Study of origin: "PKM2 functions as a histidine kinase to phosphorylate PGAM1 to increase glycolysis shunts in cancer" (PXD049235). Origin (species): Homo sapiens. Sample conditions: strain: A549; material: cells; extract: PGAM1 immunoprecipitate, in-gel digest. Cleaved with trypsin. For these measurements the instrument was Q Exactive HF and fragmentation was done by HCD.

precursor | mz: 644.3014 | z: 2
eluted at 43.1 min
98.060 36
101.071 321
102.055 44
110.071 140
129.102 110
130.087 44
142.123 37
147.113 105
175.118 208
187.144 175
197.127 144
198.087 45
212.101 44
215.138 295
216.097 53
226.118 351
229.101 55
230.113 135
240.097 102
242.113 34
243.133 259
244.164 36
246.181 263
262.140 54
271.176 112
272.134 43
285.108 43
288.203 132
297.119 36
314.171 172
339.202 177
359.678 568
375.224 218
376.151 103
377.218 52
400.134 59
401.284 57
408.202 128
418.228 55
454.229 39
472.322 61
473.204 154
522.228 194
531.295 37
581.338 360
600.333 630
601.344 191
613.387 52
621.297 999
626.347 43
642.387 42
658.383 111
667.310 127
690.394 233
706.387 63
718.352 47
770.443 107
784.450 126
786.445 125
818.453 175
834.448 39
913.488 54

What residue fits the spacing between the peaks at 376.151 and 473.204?
That is a gap of 97.053, so it matches proline (P) (residue mass 97.053).

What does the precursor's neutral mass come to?
The calculation (m/z − 1.00728) × 2 returns 1286.588 Da.

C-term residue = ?
Glutamate, written E.

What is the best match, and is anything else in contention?
RSYDVPPPPME
Conf.: 98%

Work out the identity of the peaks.
ion	m/z
imm E	102.06
b6²⁺	359.68
y3	376.15
b7²⁺	408.20
y4	473.20
b4	522.23
b5	621.30
y6	667.31
b6	718.35

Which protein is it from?
Probable phosphoglycerate mutase 4 (PGAM4, Q8N0Y7), residues 117 to 127 (other genes whose proteins hold it: 1).

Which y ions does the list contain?
y3, y4 and y6.

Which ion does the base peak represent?
You are looking at b5 at m/z 621.297, which corresponds to the first 5 residues (RSYDV), charge 1+.

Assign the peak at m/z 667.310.
The annotation at m/z 667.310 is y6, which stands for the last 6 residues (PPPPME), charge 1+.